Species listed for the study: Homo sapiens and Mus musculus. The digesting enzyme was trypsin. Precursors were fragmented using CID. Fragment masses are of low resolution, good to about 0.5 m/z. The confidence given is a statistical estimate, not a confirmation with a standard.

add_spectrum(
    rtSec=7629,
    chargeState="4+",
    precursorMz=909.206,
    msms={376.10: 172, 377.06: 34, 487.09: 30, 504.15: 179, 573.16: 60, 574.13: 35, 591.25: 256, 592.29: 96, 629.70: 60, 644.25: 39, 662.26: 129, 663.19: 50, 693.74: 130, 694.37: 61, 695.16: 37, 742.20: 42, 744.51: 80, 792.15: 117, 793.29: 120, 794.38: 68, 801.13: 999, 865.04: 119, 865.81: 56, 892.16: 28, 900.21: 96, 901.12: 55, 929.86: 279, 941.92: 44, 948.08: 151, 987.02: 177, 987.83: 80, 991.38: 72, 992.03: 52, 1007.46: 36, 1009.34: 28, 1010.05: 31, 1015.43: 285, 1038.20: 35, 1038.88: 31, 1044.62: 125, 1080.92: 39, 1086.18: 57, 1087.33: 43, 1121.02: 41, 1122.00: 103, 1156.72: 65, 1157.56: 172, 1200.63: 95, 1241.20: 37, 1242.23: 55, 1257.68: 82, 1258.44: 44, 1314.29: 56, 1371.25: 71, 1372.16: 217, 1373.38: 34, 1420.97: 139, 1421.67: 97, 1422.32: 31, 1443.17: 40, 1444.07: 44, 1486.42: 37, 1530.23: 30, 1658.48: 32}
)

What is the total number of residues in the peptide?
30 residues in total.

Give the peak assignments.
y1 376.10; y1 13C 377.06; y2-NH3 487.09; y2 or y7^2 504.15; y3 591.25; y3 13C 592.29; b9^2 629.70; y4-H2O 644.25; y4 662.26; y4 13C 663.19; b10^2 693.74; b11^2 744.51; y5 793.29; y5 13C 794.38; b12^2 801.13; b13^2 865.04; b14^2 929.86; b15^2 987.02; y7 1007.46; b17^2 1086.18; b18^2 1122.00; b20^2 1200.63; b22^2 1257.68; b23^2 1314.29; b25^2 1420.97

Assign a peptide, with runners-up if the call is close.
[+229.1629]-DRPSESDELQTIQEDPTAASGGLDVMASQK[+229.1629] - very strong, 99%

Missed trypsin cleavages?
No missed cleavages.